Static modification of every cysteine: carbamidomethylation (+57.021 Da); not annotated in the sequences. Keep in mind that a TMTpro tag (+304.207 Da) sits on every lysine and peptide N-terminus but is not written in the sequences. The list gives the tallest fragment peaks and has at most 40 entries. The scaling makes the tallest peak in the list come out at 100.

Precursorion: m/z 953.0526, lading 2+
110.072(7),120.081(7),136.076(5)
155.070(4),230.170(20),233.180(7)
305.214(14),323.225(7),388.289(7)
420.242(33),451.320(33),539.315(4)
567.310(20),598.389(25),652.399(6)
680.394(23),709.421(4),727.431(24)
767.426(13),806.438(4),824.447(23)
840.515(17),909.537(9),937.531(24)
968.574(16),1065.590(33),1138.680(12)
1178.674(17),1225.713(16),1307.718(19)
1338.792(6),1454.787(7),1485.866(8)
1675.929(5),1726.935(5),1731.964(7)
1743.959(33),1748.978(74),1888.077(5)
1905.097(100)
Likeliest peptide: DFLSGIQIEFK (very strong)
Modified residues: only the fixed ones; Elemental formula: C77[13C]14H143N15[15N]4O24; Error: +0.1 ppm; Matched intensity: 74%; Source protein: Vacuolar protein sorting-associated protein 13C (VPS13C, A0A9F5N3C1); Residues: 2680-2690; Stretches of unproven order: none
Ion assignments: 451.32 (y1) | 598.39 (y2) | 727.43 (y3) | 840.52 (y4) | 968.57 (y5) | 1138.68 (y7) | 1225.71 (y8) | 1338.79 (y9) | 1485.87 (y10) | 420.24 (b1) | 567.31 (b2) | 680.39 (b3) | 767.43 (b4) | 824.45 (b5) | 937.53 (b6) | 1065.59 (b7) | 1178.67 (b8) | 1307.72 (b9) | 1454.79 (b10) | 709.42 (y3-H2O) | 806.44 (b5-H2O) | 539.32 (a2) | 652.40 (a3) | 909.54 (a6) | 1905.10 (prec) | 120.08 (Imm-F) | 305.21 (intact tag)

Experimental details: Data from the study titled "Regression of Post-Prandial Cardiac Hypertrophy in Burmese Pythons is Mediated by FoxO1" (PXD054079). Species sampled: Python bivittatus. Proteolysis: trypsin. The peptides were measured on Q Exactive HF-X. The software merged each recognised isotope cluster into one peak at charge 1.